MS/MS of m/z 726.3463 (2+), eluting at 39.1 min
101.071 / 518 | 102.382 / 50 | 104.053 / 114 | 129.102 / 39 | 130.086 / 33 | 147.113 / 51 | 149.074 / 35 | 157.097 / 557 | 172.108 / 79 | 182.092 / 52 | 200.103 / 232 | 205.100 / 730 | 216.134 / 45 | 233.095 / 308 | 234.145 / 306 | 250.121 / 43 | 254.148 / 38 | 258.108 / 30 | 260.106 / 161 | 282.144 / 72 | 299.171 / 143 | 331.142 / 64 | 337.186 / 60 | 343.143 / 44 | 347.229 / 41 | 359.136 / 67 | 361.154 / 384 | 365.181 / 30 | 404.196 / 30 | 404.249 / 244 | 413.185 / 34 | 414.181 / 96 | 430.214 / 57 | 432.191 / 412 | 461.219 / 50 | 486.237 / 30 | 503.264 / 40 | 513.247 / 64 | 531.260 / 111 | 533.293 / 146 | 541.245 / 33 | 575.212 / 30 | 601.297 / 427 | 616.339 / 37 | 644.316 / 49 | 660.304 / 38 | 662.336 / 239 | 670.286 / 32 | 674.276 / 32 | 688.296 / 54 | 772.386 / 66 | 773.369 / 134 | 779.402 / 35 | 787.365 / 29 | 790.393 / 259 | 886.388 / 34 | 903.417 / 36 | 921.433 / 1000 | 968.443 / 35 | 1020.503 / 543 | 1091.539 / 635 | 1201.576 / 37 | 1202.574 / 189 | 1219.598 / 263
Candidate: TMQAVMQEEGISK
Posterior probability: 99%
Competing matches: n/a
Elemental formula: C59H102N16O22S2
Backbone bonds with an ion: 11 of 12
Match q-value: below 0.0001
Protein: Uncharacterized protein UPF0065 (Pden_0308, A1AYS8)
Measured neutral mass: 1450.678 Da
Marked peaks: 101.071 is imm. Q, 104.053 is imm. M, 129.102 is y1-H2O, 130.086 is y1-NH3, 147.113 is y1, 172.108 is QA-CO internal, 200.103 is QA internal, 205.100 is a2, 216.134 is y2-H2O, 233.095 is b2, 234.145 is y2, 258.108 is QE internal, 260.106 is MQ internal, 299.171 is QAV internal, 331.142 is MQA internal, 343.143 is b3-H2O, 347.229 is y3, 361.154 is b3, 404.196 is a4, 404.249 is y4, 414.181 is b4-H2O, 430.214 is MQAV internal, 432.191 is b4, 461.219 is y8²⁺, 503.264 is a5, 513.247 is b5-H2O, 531.260 is b5, 533.293 is y5, 601.297 is y11-H2O²⁺, 662.336 is y6, 772.386 is y7-H2O, 773.369 is y7-NH3, 790.393 is y7, 903.417 is y8-H2O, 921.433 is y8, 1020.503 is y9, 1091.539 is y10, 1201.576 is y11-H2O, 1202.574 is y11-NH3, 1219.598 is y11

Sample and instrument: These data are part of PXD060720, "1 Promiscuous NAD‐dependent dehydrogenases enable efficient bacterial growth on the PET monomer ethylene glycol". Taxonomy: Paracoccus denitrificans SD1. Conditions of this sample: material: cells. Digested with trypsin. Data were collected with HCD fragmentation on Orbitrap Exploris 480.